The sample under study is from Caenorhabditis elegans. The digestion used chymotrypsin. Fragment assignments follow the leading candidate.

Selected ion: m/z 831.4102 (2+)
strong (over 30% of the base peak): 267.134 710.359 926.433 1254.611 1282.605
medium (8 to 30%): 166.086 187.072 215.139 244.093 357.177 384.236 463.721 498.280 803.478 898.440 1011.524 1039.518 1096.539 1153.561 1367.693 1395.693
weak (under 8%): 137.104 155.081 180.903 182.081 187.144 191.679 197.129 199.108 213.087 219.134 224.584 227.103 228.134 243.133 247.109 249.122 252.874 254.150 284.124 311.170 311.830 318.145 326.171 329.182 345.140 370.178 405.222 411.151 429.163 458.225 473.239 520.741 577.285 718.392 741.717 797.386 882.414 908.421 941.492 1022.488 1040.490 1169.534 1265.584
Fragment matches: 166.086 is y1+, 267.134 is y2+, 228.134 is b2+, 384.236 is b3+, 498.280 is b4+, 710.359 is b6+, 797.386 is b7+, 926.433 is b8+, 463.721 is b8++, 1039.518 is b9+, 1096.539 is b10+, 1153.561 is b11+, 577.285 is b11++, 1282.605 is b12+, 1395.693 is b13+, 249.122 is y2-H2O+, 908.421 is b8-H2O+, 1022.488 is b9-NH3+, 1265.584 is b12-NH3+, 898.440 is a8+, 1011.524 is a9+, 1254.611 is a12+, 1367.693 is a13+, 187.072 is int. GE, 187.144 is int. IT-CO, 197.129 is int. IT-H2O, 213.087 is int. PD, 215.139 is int. IT, 243.133 is int. EI, 244.093 is int. GGE, 357.177 is int. EIGG, 429.163 is int. PDSE
Likeliest peptide: LNRNPDSEIGGEITF
Chance of being right: 0.99
Elemental formula: C71H112N20O26
Calculated mass: 1660.8057 Da
Error: +0.1 ppm
Share of listed intensity explained: 81%
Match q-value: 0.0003
Residues the ladder does not order: L1-N2, P5-D6